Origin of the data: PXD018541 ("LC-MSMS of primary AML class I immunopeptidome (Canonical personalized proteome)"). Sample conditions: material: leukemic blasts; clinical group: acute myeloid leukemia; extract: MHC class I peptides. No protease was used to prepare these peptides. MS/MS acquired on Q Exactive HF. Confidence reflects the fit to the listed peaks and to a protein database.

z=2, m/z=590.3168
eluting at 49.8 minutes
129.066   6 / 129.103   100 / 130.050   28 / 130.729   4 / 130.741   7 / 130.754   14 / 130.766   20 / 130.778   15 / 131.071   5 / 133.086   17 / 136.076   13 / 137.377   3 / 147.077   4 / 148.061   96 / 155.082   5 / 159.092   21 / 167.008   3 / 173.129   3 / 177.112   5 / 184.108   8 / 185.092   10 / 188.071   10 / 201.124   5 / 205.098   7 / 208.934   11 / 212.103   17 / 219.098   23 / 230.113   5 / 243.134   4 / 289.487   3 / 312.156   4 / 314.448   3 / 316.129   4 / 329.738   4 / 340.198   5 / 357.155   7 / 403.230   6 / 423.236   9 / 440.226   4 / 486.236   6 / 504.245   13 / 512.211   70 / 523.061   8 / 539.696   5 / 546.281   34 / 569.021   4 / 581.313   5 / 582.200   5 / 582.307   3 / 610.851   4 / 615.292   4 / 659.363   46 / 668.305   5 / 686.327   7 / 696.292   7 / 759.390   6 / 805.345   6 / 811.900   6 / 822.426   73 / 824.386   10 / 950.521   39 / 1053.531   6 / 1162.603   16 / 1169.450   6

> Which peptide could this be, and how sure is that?
QTKYLGRQW
Estimated confidence: 0.99

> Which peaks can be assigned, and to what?
mz,ion
205.098,y1+
546.281,y4+
659.363,y5+
822.426,y6+
950.521,y7+
230.113,b2+
316.129,y2-NH3+
212.103,b2-H2O+
340.198,b3-H2O+
504.245,b4-NH3+
581.313,prec-H2O++
136.076,imm Y
159.092,imm W

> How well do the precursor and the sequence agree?
The m/z calculates to 590.3171, so the error is -0.5 ppm.

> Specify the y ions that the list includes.
y1, y4, y5, y6 and y7.